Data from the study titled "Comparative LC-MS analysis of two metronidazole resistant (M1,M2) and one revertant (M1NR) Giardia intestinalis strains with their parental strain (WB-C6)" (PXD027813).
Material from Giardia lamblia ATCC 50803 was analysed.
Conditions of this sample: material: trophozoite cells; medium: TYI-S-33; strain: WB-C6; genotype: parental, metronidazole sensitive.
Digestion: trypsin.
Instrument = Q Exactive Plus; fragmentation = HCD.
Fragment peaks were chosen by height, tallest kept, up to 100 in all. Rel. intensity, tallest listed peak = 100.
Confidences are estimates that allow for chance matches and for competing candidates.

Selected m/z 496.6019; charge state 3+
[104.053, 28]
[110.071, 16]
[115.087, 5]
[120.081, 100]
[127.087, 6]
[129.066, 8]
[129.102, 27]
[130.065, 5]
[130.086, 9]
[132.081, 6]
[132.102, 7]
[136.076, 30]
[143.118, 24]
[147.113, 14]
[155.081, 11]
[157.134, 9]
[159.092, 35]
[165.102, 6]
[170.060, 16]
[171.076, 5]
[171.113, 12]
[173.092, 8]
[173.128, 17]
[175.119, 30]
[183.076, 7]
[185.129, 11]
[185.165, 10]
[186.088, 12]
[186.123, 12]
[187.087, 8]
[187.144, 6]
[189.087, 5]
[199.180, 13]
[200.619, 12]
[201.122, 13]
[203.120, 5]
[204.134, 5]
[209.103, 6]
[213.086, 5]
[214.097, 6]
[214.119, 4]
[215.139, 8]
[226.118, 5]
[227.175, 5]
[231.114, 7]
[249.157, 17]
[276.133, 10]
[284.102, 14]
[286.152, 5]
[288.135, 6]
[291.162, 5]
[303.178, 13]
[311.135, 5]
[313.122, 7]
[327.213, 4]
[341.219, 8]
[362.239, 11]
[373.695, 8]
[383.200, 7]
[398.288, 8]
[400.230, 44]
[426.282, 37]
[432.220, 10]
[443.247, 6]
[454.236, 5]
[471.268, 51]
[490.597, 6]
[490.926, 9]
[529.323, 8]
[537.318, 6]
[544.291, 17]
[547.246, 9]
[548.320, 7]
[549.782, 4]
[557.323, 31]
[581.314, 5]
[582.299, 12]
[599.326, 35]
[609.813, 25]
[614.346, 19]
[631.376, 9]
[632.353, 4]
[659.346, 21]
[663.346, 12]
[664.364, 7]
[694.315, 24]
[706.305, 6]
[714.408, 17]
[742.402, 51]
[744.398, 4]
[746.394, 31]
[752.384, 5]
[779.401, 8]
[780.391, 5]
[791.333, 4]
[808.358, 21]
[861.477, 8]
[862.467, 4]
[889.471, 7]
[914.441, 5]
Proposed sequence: RGIVMGQFQAPQR (confident, 99%)
PTMs: none; Elemental formula: C64H106N22O17S; Monoisotopic mass: 1486.7827 Da; Precursor error: +0.8 ppm; Explained intensity: 49%; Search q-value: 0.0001; Protein's organism: Giardia intestinalis; Measured neutral mass: 1486.784 Da
Fragment matches:
- 104.053: imm M
- 120.081: imm F
- 143.118: internal GI-CO
- 171.113: internal GI
- 175.119: y1
- 186.088: internal GQ
- 200.619: y3^2
- 203.120: internal VM-CO
- 226.118: internal PQ
- 231.114: internal VM
- 276.133: internal QF
- 286.152: y2-NH3
- 303.178: y2
- 327.213: b3
- 383.200: y3-NH3
- 398.288: a4
- 400.230: y3
- 426.282: b4
- 454.236: y4-NH3
- 471.268: y4
- 490.597: precursor-H2O^3
- 490.926: precursor-NH3^3
- 557.323: b5
- 582.299: y5-NH3
- 599.326: y5
- 614.346: b6
- 714.408: a7
- 742.402: b7
- 744.398: precursor^2
- 746.394: y6
- 861.477: a8
- 889.471: b8
- 914.441: y8-NH3